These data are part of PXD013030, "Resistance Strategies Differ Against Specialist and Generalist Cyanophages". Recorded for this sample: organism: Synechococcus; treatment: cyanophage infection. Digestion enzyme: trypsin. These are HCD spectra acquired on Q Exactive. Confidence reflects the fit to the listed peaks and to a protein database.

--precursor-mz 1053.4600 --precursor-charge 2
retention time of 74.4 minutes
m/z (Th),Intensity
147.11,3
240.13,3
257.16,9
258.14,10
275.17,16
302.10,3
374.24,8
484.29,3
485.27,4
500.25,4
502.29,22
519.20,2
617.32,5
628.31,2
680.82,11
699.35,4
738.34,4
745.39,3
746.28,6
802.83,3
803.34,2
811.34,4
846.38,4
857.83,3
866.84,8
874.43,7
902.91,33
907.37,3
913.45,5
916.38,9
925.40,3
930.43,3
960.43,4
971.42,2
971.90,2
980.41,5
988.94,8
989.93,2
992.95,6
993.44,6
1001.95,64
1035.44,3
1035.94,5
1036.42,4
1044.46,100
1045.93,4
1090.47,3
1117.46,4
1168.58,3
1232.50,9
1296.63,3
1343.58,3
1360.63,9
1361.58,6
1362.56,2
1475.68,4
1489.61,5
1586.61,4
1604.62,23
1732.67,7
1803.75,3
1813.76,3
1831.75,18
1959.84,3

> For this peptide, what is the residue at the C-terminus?
K, that is, lysine.

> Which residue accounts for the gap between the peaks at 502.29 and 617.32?
A residue mass of 115.03, that of aspartate (D), matches the observed gap of 115.03.

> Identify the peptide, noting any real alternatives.
EGDLSEDQSRDEQDQVQK (99%)

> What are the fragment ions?
precursor-H2O²⁺ 1044.46
y15²⁺ 902.91
b14 1604.62
y4 502.29
b16 1831.75
y2 275.17
y11²⁺ 680.82
y2-NH3 258.14
b11 1232.50
b16²⁺ 916.38
y11 1360.63
y2-H2O 257.16
b15²⁺ 866.84
y3 374.24
y17²⁺ 988.94
y7 874.43
b15 1732.67
b7 746.28
b17²⁺ 980.41
y5 617.32
b13 1489.61
y16²⁺ 960.43
y14²⁺ 846.38
y4-NH3 485.27
y12²⁺ 738.34
b14-H2O 1586.61
y12 1475.68
b10 1117.46
y6 745.39
b16-H2O 1813.76
b3 302.10
b14²⁺ 802.83
b16-H2O²⁺ 907.37
a16 1803.75
y1 147.11
b17 1959.84
y4-H2O 484.29
b15-H2O²⁺ 857.83
b17-H2O²⁺ 971.42
b17-NH3²⁺ 971.90

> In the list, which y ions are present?
y1, y2, y3, y4, y5, y6, y7, y11, y12, y14, y15, y16 and y17.

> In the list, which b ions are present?
b3, b7, b10, b11, b13, b14, b15, b16 and b17.

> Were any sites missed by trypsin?
1 missed, following R10.